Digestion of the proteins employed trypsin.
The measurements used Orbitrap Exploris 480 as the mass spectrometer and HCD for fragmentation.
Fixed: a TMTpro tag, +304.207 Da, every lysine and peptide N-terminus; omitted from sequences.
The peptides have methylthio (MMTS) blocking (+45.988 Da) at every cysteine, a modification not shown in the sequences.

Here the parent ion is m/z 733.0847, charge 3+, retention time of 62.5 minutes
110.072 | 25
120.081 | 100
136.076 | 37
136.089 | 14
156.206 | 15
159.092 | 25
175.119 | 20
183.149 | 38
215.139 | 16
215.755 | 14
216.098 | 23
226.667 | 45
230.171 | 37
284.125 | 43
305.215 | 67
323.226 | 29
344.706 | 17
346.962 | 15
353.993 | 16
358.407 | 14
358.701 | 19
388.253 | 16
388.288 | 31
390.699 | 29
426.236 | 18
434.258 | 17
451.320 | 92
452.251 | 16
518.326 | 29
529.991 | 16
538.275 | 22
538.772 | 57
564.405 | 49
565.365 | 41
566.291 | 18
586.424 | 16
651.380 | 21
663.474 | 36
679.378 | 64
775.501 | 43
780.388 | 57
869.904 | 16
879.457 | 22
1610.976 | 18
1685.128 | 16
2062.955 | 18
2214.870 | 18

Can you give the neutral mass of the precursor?
2196.232 Da [(m/z − 1.00728) × 3].

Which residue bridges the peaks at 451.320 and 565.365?
The distance between the peaks is 114.045, which fits the residue mass of asparagine (N), 114.043.

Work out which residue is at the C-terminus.
It is lysine (K).

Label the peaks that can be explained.
120.081 [F immonium], 284.125 [internal-PGE], 305.215 [tag ion], 388.253 [y4^2+], 451.320 [y1], 452.251 [b1], 518.326 [y6^2+], 565.365 [y2], 566.291 [b2], 651.380 [a3], 679.378 [b3], 775.501 [y4]

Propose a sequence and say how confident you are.
M[+15.9949]NLPGEVTFLPLNK (confidence 99%)

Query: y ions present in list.
y1, y2, y4 and y6.